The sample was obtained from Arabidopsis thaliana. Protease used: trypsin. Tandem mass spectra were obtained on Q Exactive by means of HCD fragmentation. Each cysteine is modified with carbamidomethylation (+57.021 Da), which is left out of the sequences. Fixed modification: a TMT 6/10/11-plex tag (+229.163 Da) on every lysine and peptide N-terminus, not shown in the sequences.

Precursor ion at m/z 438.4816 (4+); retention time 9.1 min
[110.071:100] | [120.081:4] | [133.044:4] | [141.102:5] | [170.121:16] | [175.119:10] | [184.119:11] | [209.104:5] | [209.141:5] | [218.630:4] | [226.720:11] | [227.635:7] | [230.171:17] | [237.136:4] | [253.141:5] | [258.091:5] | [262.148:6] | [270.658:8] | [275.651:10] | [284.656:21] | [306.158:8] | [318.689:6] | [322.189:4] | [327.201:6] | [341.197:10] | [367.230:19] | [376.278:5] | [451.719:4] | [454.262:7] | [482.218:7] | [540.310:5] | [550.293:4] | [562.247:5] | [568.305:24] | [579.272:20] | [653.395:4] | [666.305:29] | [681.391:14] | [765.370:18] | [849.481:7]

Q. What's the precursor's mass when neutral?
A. Taking the proton mass 1.00728 off the m/z and then multiplying by 4 gives 1749.897 Da.

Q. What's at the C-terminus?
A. R, arginine.

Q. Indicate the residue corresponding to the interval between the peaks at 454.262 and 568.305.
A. That is a gap of 114.043, so it matches asparagine (N) (residue mass 114.043).

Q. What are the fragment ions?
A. [(175.119, "y1 +R"), (322.189, "y2 +F"), (482.218, "y3 +C"), (579.272, "y4 +P"), (666.305, "y5 +S"), (765.370, "y6 +V"), (451.719, "y7++ +H"), (367.230, "b1 +H"), (184.119, "b1++"), (454.262, "b2 +S"), (227.635, "b2++"), (568.305, "b3 +N"), (284.656, "b3++"), (681.391, "b4 +I"), (341.197, "b4++"), (849.481, "b6 +PA"), (562.247, "y4-NH3"), (218.630, "b2-H2O++"), (550.293, "b3-H2O"), (275.651, "b3-H2O++"), (540.310, "a3"), (653.395, "a4"), (209.104, "int AH"), (209.141, "int HV-CO"), (237.136, "int HV"), (258.091, "int PC"), (306.158, "int PAH"), (110.071, "H immonium"), (120.081, "F immonium"), (133.044, "C(cam) immonium"), (230.171, "tag ion")]

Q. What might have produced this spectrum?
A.
1. HSNIPAHVSPCFR (prob. 90%)

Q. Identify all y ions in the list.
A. y1, y2, y3, y4, y5, y6 and y7.

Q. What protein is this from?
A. Small ribosomal subunit protein uS17z (RPS11A, P16181), residues 105 to 117 (not unique: other genes encoding it, 5).